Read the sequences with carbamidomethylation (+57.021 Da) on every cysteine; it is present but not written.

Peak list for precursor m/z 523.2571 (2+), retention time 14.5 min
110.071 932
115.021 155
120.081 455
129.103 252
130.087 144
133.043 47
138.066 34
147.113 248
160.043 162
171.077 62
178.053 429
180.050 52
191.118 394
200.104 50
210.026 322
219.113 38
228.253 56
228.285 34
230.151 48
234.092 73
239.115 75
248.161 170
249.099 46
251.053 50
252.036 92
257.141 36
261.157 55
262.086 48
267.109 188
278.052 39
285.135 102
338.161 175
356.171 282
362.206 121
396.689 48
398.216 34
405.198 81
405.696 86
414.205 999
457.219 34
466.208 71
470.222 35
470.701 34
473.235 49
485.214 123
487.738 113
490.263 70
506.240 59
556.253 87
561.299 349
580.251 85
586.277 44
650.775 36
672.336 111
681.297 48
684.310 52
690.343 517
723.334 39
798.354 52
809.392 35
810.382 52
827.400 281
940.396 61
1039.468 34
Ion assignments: 147.113: y1; 248.161: y2; 362.206: y3; 490.263: y4; 561.299: y5; 690.343: y6; 827.400: y7; 414.205: y7 2+; 487.738: y8 2+; 219.113: b2; 356.171: b3; 485.214: b4; 556.253: b5; 684.310: b6; 798.354: b7; 129.103: y1-H2O; 130.087: y1-NH3; 230.151: y2-H2O; 473.235: y4-NH3; 672.336: y6-H2O; 809.392: y7-H2O; 810.382: y7-NH3; 405.198: y7-H2O 2+; 405.696: y7-NH3 2+; 338.161: b3-H2O; 191.118: a2; 457.219: a4; 200.104: int(AQ); 239.115: int(HE-CO); 249.099: int(HE-H2O); 257.141: int(FH-CO); 267.109: int(HE); 285.135: int(FH); 466.208: int(HEAQ); 110.071: imm. H; 120.081: imm. F
Assignment: AFHEAQNTK (prob. 0.99)
Modifications: none | Precursor mass error: +0.8 ppm | Share of listed intensity explained: 75% | Bonds covered: 8 of 8 | Order not fixed by the main ion series: none

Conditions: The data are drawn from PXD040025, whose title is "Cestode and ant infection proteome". This one is from Temnothorax nylanderi. Digestion: trypsin. Measured on Q Exactive HF (HCD).